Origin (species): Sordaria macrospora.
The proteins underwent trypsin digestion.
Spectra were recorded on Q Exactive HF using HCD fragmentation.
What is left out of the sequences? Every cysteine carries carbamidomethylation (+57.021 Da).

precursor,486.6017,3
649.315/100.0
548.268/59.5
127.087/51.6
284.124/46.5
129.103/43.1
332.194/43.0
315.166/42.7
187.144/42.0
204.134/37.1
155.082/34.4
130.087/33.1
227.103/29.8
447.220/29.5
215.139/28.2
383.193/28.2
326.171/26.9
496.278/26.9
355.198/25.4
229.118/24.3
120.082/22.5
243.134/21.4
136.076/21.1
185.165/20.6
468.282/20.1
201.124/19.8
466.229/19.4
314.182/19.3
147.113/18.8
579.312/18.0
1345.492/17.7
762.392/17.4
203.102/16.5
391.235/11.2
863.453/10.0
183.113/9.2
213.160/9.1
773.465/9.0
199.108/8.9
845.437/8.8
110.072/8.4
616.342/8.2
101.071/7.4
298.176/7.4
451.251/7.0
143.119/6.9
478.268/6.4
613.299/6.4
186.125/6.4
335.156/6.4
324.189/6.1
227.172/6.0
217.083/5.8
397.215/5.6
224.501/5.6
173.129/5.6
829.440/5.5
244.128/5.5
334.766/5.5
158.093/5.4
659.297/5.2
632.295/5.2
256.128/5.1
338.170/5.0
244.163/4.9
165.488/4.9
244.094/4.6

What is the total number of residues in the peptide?
14 residues long.

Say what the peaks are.
101.071  Q immonium
127.087  a2
129.103  y1-H2O
130.087  y1-NH3
147.113  y1
155.082  b2
173.129  int. VT-CO
183.113  int. VT-H2O
185.165  int. VL-CO
186.125  y2-H2O
187.144  int. TL-CO
199.108  int. PE-CO
201.124  int. VT
203.102  int. TT
204.134  y2
213.160  int. VL
215.139  int. TL
217.083  int. TD
227.103  int. PE
229.118  int. EV
244.094  int. DQ
256.128  a3
284.124  b3
314.182  y3-H2O
315.166  y3-NH3
326.171  int. PEV
332.194  y3
355.198  a4
383.193  b4
447.220  y4
468.282  a5
478.268  b5-H2O
496.278  b5
548.268  y5
632.295  y6-NH3
649.315  y6
845.437  y8-H2O
863.453  y8

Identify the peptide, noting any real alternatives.
GPEVLVTLTTDQGK
Confidence: firm
Could also be: n/a

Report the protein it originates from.
VWFA domain-containing protein (SMACR_00467, A0A8S9A381), residues 58 to 71.

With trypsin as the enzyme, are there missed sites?
No, none.

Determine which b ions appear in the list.
b2, b3, b4 and b5.